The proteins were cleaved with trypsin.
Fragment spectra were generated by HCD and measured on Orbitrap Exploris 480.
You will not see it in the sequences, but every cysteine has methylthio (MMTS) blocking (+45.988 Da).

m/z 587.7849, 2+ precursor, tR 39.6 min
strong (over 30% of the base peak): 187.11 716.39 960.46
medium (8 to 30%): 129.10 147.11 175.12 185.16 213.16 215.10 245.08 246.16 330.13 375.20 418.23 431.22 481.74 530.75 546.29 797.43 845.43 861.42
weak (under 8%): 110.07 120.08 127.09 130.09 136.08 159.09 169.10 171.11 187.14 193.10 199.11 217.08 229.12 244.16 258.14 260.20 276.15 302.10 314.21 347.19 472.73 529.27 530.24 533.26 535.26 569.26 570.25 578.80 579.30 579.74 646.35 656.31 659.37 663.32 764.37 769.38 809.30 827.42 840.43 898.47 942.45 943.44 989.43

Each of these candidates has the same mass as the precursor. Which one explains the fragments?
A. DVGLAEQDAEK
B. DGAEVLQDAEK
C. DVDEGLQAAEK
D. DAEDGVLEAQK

Candidate C. Matching b and y ions: 5 for A, 3 for B, 11 for C and 1 for D.

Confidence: high
Fragment annotation:
y1-H2O 129.10
y1-NH3 130.09
y1 147.11
internal-GL 171.11
a2 187.11
b2 215.10
internal-DE-CO 217.08
internal-DE 245.08
y2-H2O 258.14
y2 276.15
internal-DEG 302.10
b3 330.13
y3 347.19
y4 418.23
y5-NH3 529.27
y5 546.29
y6 659.37
y7 716.39
y8 845.43
y9-H2O 942.45
y9-NH3 943.44
y9 960.46